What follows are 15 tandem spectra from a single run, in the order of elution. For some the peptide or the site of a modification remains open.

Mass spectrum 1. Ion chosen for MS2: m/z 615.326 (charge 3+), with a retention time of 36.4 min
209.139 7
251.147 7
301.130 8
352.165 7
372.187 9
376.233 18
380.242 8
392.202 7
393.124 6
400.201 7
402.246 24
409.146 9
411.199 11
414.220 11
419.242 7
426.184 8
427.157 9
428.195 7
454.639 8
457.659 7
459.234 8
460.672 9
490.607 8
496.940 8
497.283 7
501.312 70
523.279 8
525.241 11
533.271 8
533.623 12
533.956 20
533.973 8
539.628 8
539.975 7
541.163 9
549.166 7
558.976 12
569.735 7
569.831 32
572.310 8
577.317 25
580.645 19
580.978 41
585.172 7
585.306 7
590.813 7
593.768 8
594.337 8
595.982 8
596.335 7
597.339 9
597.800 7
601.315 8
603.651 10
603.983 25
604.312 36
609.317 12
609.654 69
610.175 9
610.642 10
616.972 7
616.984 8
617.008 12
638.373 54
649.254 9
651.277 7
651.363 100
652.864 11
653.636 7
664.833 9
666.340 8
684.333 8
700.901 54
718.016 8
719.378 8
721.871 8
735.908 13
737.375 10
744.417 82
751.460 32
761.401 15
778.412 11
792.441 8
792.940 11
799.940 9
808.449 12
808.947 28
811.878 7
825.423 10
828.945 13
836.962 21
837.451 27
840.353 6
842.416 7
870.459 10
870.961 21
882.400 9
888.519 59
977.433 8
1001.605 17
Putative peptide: unknown
Measured neutral mass: 1842.956 Da

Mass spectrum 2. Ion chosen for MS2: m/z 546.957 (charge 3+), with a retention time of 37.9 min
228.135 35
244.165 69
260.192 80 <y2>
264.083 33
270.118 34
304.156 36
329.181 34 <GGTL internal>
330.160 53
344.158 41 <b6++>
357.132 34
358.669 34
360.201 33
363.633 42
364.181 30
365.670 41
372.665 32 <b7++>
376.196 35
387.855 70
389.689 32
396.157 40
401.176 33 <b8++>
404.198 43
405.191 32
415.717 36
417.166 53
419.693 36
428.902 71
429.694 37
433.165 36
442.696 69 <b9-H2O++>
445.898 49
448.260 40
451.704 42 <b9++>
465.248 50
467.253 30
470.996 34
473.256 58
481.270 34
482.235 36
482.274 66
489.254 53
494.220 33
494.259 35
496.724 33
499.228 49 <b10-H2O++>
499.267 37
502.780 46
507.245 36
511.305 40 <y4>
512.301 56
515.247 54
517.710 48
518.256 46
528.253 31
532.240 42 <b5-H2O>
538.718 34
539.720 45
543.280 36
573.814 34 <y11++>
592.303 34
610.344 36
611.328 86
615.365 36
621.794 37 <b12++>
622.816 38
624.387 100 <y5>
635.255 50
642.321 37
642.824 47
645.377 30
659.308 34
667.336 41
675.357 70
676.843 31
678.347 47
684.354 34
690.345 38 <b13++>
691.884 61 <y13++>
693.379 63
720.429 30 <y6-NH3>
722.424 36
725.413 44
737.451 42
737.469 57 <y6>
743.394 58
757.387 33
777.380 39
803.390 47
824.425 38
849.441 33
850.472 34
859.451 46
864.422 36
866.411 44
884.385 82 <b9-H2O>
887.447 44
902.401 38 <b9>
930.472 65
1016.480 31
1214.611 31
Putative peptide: C[Pyro-carbamidomethyl]IVHGHGGTLLNHLK (confidence 70%); else something else (confidence 30%)
Measured neutral mass: 1637.849 Da

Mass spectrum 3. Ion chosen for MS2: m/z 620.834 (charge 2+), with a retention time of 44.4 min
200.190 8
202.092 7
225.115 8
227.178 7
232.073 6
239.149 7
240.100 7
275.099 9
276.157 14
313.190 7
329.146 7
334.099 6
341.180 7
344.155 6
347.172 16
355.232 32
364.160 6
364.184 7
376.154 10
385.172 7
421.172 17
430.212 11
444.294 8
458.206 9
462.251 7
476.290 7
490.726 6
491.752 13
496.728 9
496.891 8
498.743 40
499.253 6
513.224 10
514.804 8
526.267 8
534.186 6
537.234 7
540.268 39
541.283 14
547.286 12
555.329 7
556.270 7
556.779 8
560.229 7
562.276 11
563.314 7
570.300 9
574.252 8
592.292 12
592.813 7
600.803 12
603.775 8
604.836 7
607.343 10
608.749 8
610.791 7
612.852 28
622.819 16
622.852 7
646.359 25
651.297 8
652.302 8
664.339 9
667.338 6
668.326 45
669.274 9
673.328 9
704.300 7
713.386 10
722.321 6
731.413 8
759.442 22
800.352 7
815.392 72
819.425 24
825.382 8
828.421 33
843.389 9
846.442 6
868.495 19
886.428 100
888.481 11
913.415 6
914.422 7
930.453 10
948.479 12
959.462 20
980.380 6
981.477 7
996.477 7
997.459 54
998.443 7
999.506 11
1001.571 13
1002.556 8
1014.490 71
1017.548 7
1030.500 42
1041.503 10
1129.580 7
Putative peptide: no reliable match
Measured neutral mass: 1239.653 Da

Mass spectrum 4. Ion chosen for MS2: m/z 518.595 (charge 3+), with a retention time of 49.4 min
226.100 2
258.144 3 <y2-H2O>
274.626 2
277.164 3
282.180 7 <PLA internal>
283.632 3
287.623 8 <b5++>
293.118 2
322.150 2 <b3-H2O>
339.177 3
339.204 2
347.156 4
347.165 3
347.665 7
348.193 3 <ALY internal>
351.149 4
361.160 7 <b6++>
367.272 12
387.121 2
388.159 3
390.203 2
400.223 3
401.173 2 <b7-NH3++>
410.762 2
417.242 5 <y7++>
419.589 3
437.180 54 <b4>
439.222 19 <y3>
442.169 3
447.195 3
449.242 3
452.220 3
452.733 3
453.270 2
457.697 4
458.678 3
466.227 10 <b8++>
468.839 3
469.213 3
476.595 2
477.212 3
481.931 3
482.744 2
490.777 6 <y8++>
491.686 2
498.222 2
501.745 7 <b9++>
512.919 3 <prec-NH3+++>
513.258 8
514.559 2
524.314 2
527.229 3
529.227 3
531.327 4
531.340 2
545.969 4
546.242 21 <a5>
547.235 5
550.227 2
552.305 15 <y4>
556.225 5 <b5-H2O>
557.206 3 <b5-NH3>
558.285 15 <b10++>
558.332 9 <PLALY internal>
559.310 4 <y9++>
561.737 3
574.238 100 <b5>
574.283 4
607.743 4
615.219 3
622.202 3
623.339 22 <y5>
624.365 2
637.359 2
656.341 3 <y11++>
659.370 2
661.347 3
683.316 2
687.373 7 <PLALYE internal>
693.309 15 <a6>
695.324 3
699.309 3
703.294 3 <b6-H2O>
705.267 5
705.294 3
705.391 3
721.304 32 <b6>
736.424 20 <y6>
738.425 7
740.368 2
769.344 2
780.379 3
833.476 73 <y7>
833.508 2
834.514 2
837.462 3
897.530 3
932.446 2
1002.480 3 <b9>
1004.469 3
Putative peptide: QNPD[Dehydrated]HFPLALYEK (confidence 85%); else something else (confidence 15%)
PTMs: dehydration on D4
Elemental formula: C73H104N18O20
Calculated mass: 1552.7674 Da
Bonds covered: 8 of 12
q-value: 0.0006
Measured neutral mass: 1552.763 Da

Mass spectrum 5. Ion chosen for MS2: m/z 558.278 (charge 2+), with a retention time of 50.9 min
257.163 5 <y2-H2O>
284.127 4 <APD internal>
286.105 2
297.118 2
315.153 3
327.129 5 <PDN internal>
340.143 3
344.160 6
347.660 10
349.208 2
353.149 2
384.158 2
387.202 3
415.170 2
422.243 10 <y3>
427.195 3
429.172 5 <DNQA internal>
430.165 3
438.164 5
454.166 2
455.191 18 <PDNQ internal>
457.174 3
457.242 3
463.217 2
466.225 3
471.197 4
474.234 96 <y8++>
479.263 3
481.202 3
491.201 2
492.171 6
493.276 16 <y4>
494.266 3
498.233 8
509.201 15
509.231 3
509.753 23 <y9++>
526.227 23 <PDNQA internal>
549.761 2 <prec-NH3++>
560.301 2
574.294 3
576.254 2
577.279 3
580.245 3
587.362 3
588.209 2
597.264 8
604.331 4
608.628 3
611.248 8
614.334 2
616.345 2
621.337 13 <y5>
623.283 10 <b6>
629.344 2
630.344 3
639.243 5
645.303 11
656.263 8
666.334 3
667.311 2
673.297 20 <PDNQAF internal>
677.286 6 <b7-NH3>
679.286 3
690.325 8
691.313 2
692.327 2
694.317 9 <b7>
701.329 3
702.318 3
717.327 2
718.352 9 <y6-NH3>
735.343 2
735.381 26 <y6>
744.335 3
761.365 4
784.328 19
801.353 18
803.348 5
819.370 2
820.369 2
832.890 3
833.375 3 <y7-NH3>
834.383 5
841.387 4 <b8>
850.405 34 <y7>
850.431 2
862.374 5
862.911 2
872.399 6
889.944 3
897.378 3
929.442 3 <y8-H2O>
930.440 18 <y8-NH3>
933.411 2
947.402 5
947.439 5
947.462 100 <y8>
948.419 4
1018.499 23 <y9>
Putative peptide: PAPDNQAFQK (confidence 99%)
PTMs: none
Elemental formula: C49H74N14O16
Calculated mass: 1114.5407 Da
Bonds covered: 8 of 9
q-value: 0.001
Measured neutral mass: 1114.541 Da

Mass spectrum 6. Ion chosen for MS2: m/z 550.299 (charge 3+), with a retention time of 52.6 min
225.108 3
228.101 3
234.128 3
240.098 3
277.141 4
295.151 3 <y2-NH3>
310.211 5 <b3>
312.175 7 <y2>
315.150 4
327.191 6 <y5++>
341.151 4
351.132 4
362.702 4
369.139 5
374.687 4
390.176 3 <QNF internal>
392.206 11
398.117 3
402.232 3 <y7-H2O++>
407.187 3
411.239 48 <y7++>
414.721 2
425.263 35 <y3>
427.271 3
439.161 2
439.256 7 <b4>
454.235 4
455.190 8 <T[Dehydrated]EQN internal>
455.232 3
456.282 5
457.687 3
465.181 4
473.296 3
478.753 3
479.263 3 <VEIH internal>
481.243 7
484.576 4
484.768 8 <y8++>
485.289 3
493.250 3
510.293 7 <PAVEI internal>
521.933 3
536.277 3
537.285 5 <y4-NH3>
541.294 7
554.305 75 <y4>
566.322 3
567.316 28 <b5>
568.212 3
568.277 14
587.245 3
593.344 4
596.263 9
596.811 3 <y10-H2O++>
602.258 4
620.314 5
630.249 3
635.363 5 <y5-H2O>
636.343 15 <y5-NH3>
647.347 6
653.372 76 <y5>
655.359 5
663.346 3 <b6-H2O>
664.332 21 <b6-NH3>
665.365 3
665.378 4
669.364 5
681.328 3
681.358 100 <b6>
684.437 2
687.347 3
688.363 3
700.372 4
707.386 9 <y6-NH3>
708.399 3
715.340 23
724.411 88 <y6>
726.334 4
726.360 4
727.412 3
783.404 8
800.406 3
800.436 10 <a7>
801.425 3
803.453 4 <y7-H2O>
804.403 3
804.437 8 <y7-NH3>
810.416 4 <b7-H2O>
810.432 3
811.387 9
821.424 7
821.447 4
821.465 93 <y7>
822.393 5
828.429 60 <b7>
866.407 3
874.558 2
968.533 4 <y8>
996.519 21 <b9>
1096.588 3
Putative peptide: LLT[Dehydrated]EQNFPAVEIHR (confidence 55%); else LLTE[Dehydrated]QNFPAVEIHR (confidence 25%); else something else (confidence 20%)
The site of the modification is ambiguous.
Measured neutral mass: 1647.875 Da

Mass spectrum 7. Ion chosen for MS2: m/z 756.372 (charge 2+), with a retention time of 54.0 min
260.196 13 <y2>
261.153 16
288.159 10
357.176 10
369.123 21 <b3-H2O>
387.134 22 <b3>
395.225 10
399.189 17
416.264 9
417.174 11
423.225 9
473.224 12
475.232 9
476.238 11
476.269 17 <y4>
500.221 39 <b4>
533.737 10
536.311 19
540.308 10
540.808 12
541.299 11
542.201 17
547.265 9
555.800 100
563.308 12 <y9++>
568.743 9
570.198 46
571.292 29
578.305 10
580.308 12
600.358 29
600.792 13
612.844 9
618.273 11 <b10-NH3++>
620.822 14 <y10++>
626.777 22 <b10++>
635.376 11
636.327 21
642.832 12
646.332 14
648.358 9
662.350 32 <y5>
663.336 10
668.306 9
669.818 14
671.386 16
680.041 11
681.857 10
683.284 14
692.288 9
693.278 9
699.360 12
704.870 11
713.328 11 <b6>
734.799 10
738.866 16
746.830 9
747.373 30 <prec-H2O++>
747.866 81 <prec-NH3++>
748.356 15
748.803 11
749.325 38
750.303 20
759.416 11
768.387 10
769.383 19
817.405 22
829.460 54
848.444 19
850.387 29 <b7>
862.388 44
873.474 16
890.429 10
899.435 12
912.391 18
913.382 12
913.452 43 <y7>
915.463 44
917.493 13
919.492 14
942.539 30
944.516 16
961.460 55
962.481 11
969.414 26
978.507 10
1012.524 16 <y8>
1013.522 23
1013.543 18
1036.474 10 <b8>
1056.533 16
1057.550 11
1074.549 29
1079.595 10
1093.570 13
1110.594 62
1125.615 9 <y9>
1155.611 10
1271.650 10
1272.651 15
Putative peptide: C[Pyro-carbamidomethyl]KDLVNHWESLK (confidence 65%); else something else (confidence 35%)
Measured neutral mass: 1510.729 Da

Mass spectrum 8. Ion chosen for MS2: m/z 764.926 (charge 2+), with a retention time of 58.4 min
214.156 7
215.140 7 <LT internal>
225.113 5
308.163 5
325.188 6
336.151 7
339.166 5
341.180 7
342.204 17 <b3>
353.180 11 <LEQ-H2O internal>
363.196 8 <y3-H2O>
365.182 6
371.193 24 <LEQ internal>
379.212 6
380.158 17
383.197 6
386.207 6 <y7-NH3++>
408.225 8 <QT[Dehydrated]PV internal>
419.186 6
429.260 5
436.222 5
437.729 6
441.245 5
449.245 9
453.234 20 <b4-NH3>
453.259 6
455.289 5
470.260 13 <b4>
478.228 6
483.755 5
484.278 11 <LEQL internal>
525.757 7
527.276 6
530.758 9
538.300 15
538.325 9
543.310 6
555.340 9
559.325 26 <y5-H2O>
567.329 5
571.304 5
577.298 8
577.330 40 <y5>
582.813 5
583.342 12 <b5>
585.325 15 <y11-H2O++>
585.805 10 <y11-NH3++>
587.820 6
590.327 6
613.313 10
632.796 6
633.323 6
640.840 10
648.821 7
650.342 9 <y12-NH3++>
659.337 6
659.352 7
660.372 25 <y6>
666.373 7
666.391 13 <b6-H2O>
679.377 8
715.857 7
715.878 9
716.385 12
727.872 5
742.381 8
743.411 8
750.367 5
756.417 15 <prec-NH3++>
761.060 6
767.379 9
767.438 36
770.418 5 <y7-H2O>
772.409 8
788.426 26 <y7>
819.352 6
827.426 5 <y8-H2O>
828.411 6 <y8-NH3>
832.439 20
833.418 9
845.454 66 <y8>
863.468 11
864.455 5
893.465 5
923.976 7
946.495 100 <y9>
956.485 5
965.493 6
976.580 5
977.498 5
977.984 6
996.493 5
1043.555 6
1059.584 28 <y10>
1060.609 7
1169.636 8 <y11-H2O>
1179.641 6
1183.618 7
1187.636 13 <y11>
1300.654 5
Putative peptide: VLEQLTGQT[Dehydrated]PVFSK (confidence 70%); else VLEQLTGQTPVFS[Dehydrated]K (confidence 20%)
The site of the modification is ambiguous.
Measured neutral mass: 1527.837 Da

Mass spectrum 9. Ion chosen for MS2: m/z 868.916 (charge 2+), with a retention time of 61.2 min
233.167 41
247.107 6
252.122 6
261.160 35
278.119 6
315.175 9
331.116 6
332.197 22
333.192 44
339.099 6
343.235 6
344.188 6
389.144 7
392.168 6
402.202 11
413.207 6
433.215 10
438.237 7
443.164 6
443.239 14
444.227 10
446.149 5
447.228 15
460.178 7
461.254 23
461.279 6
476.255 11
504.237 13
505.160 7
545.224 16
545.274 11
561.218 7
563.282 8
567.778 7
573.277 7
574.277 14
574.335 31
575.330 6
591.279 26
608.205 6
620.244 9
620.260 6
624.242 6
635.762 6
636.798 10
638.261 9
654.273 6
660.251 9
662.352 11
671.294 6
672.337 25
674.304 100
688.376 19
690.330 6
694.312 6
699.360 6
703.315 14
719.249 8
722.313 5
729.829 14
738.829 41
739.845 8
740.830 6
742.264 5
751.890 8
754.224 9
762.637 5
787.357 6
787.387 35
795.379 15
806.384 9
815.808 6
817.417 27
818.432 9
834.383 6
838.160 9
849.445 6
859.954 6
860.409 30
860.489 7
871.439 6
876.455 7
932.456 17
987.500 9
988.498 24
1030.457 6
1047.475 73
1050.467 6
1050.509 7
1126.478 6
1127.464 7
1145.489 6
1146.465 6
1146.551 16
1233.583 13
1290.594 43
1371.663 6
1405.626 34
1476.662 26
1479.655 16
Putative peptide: none found
Measured neutral mass: 1735.817 Da

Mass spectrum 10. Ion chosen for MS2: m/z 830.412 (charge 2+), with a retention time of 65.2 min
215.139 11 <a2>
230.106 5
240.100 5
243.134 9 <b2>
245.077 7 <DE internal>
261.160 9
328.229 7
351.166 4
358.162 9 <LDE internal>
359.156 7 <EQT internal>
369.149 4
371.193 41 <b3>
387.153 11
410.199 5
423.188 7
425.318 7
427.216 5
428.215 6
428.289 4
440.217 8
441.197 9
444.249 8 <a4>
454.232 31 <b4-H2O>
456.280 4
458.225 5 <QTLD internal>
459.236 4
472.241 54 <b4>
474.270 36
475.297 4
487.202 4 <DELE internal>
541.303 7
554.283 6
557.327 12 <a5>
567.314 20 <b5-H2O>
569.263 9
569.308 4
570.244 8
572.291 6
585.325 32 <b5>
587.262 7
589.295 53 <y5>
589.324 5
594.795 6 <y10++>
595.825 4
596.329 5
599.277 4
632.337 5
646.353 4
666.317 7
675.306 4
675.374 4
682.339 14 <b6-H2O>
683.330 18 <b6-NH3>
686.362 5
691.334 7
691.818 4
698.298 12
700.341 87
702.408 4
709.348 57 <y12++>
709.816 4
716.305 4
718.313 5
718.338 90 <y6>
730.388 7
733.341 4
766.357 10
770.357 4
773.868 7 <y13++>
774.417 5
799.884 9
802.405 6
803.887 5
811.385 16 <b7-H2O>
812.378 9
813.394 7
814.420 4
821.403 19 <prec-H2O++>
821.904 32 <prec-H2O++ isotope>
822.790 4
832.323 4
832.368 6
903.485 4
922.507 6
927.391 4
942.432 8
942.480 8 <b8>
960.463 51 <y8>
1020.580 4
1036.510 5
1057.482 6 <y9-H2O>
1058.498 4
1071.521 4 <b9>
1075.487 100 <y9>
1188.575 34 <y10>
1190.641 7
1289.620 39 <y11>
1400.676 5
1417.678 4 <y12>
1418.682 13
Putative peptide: LEQTLDELEGS[Formyl]LER (confidence 40%); else LEQTLDEIEGS[Formyl]LER (confidence 40%); else something else (confidence 20%)
These differ only by I and L, which have the same mass.
Measured neutral mass: 1658.809 Da

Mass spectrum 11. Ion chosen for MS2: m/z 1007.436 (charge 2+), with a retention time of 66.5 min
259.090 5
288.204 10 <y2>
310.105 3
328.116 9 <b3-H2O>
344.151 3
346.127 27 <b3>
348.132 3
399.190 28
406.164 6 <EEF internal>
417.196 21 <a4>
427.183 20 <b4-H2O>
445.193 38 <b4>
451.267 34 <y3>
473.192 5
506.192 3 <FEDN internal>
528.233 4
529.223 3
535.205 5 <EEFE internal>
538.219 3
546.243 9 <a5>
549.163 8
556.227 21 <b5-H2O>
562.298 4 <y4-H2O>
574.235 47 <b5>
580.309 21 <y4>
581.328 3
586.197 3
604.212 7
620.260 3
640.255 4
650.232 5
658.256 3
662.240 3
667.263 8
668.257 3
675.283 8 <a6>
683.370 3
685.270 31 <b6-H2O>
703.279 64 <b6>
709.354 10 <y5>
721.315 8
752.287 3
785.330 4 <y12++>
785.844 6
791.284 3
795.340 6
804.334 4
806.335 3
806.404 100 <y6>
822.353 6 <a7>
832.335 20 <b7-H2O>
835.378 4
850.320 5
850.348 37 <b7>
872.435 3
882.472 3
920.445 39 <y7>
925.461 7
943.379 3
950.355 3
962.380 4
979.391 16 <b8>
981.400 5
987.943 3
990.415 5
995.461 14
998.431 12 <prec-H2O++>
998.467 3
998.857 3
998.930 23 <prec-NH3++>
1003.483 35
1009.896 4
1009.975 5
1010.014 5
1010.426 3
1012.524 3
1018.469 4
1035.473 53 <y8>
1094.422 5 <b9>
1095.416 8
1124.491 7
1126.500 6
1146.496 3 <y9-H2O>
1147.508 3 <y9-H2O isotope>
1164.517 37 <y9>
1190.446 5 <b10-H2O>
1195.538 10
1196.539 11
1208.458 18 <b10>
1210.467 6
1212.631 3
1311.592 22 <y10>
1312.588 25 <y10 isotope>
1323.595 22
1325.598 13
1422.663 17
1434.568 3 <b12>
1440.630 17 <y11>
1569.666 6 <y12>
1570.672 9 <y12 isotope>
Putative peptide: ESD[Methyl]VEEFEDNPEEYIR (confidence 55%); else E[Methyl]SDVEEFEDNPEEYIR (confidence 35%)
The site of the modification is ambiguous.
Measured neutral mass: 2012.857 Da

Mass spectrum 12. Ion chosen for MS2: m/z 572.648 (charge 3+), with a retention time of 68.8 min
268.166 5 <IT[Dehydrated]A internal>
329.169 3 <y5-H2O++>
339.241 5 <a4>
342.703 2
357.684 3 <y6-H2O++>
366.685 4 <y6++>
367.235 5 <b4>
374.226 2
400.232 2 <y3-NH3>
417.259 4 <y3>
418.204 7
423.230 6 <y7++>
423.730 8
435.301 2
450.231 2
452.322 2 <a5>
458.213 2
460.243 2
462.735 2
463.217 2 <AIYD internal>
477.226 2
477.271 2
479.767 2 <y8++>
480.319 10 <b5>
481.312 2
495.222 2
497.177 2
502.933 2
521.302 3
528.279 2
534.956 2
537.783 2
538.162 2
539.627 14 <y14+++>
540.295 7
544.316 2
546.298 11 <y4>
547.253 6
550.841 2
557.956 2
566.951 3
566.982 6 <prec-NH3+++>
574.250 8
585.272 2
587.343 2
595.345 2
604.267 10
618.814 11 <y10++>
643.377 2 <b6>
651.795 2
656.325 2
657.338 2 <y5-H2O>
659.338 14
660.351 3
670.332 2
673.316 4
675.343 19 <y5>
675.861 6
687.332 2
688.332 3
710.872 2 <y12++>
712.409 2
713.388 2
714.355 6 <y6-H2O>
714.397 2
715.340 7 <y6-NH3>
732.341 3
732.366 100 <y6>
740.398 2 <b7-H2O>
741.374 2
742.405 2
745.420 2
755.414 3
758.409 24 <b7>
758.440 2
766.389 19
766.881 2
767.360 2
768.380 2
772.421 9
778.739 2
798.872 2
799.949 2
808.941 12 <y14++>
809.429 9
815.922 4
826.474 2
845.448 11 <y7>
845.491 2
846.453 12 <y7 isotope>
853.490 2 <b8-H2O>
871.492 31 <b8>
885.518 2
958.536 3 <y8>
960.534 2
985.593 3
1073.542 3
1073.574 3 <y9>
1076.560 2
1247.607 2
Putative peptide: VIT[Dehydrated]AIYDLLGEENRK (confidence 85%); else something else (confidence 15%)
PTMs: dehydration on T3
Elemental formula: C77H126N20O24
Calculated mass: 1714.9254 Da
Bonds covered: 11 of 14
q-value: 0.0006
Measured neutral mass: 1714.922 Da

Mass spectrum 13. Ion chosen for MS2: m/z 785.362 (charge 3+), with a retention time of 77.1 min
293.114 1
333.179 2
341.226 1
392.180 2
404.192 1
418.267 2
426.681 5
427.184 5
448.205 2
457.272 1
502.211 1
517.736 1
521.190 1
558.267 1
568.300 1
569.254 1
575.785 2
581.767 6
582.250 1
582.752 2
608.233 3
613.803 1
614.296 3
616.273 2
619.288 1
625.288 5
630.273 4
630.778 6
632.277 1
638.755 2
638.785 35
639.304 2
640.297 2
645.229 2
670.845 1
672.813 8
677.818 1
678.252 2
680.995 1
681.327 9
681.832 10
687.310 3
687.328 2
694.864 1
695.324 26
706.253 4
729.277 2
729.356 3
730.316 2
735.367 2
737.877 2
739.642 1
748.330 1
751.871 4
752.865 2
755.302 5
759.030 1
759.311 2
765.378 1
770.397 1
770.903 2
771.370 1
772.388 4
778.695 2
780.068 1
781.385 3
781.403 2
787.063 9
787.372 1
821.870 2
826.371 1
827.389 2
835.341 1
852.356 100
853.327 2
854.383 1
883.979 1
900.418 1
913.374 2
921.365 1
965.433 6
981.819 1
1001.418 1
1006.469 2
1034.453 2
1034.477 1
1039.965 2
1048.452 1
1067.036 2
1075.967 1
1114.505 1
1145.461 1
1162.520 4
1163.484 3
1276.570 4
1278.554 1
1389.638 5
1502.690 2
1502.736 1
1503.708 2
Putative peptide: no peptide assigned
Measured neutral mass: 2353.064 Da

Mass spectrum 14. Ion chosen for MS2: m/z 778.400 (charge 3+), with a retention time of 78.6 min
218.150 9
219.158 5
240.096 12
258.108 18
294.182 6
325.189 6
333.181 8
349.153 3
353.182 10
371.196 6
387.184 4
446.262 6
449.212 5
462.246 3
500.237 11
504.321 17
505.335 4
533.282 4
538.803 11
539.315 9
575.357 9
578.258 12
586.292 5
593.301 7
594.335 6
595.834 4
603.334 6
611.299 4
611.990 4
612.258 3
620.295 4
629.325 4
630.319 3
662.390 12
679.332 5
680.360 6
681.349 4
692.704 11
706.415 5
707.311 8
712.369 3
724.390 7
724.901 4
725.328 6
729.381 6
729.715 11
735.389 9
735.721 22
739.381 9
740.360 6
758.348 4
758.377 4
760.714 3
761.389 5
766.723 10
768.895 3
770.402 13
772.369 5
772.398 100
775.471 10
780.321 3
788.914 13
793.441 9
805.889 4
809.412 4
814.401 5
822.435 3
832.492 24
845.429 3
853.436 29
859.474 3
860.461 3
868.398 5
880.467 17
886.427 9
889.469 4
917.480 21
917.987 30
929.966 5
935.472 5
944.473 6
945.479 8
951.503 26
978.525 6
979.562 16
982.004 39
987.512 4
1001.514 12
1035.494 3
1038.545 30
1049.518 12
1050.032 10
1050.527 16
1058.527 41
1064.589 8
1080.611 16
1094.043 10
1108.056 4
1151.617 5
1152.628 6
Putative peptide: no reliable match
Measured neutral mass: 2332.178 Da

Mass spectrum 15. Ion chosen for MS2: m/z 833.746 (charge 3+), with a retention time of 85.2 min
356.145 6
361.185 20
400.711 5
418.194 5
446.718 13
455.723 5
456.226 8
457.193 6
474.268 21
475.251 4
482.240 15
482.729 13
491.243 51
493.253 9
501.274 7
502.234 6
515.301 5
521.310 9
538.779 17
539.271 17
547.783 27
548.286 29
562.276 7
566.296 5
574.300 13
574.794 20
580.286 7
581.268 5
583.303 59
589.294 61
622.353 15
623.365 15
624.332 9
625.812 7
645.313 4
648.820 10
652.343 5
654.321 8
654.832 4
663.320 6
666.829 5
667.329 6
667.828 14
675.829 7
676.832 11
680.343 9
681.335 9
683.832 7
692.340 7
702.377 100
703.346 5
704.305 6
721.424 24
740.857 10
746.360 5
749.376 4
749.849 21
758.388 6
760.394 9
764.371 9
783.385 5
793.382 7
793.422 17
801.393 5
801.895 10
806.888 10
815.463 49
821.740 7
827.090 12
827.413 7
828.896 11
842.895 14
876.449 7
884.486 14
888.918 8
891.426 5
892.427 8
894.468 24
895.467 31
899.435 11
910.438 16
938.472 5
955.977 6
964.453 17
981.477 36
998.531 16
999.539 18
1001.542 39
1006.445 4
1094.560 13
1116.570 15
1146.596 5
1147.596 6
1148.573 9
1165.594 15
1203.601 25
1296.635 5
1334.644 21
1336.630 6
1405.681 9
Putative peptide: no peptide assigned
Measured neutral mass: 2498.216 Da

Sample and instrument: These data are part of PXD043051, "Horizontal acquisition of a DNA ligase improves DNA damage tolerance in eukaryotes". The sample originates from Adineta vaga. The sample: material: whole animal soluble protein extract. Digested with trypsin. The instrument used was timsTOF Pro.